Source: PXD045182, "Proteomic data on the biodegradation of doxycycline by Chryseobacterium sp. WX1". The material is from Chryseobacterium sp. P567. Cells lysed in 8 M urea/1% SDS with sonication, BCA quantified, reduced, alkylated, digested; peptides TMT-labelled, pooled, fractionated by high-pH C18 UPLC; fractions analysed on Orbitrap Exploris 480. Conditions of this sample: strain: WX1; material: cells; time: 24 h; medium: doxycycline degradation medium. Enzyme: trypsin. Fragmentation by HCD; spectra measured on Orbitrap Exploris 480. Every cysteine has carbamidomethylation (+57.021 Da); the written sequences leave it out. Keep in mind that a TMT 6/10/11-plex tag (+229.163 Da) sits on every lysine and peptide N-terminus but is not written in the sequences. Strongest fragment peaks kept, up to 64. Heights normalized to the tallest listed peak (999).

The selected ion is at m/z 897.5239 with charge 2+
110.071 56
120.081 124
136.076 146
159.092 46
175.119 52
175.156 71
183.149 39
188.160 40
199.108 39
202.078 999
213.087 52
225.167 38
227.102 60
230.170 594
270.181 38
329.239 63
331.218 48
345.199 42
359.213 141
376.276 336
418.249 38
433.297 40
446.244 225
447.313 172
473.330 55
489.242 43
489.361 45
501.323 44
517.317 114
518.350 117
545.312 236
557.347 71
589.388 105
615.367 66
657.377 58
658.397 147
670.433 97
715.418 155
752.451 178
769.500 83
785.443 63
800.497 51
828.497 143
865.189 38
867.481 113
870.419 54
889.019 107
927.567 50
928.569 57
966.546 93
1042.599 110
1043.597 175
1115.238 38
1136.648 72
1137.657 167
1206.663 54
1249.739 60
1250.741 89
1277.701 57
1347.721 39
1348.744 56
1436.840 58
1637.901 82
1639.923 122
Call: ESVIGIVDYAAAK (99%)
Mods: only the fixed ones
Elemental formula: C76[13C]8H138N16[15N]2O24
Calculated mass: 1793.0340 Da
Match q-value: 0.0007
Protein match: Uncharacterized protein (EU348_12405, A0A411DNS6)
Peak identities: y1+ at 376.276; y2+ at 447.313; y3+ at 518.350; y4+ at 589.388; y5+ at 752.451; y6+ at 867.481; y7+ at 966.546; y9+ at 1136.648; y10+ at 1249.739; b1+ at 359.213; b2+ at 446.244; b3+ at 545.312; b4+ at 658.397; b5+ at 715.418; b6+ at 828.497; b7+ at 927.567; b8+ at 1042.599; y3-NH3+ at 501.323; a1+ at 331.218; a2+ at 418.249; a3+ at 517.317; precursor-NH3++ at 889.019; internal-VIG at 270.181; immonium Y at 136.076; whole tag at 230.170; b7+ isotope at 928.569; y10+ isotope at 1250.741